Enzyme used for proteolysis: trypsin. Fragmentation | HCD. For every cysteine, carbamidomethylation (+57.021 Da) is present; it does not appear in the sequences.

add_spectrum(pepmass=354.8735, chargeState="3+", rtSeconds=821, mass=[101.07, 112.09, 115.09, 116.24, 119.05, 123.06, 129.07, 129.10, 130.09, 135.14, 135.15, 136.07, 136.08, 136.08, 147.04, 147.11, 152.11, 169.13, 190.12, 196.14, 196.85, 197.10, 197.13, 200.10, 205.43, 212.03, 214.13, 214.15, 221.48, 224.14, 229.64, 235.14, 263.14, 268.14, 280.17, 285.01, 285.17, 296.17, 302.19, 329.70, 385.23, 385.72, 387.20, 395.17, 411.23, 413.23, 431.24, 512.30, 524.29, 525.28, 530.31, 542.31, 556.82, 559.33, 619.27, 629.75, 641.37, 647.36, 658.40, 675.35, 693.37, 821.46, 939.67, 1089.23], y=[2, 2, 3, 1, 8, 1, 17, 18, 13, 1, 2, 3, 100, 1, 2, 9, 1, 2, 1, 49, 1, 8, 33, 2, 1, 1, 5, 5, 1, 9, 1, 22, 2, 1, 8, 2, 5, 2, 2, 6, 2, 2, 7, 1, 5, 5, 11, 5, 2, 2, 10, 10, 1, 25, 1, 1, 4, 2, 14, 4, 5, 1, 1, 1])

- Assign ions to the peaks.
  101.07 (a1) | 112.09 (imm R-NH3) | 129.10 (y1-H2O) | 130.09 (y1-NH3) | 136.08 (imm Y) | 147.11 (y1) | 200.10 (internal-AQ) | 214.13 (internal-GR) | 214.15 (a2) | 224.14 (b2-H2O) | 235.14 (internal-YV-CO) | 263.14 (internal-YV) | 280.17 (y5++) | 285.17 (internal-GRA) | 329.70 (y6++) | 385.72 (b7-H2O++) | 387.20 (b3-H2O) | 411.23 (y7++) | 413.23 (internal-GRAQ) | 542.31 (y5-NH3) | 559.33 (y5) | 641.37 (y6-NH3) | 658.40 (y6) | 821.46 (y7)

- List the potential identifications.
  QIYVGRAQK (near certain, 99%)

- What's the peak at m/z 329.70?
  m/z: 329.70 | Ion: y6++ | Description: the last 6 residues (VGRAQK), charge 2+

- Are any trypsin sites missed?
  1 altogether: after R6.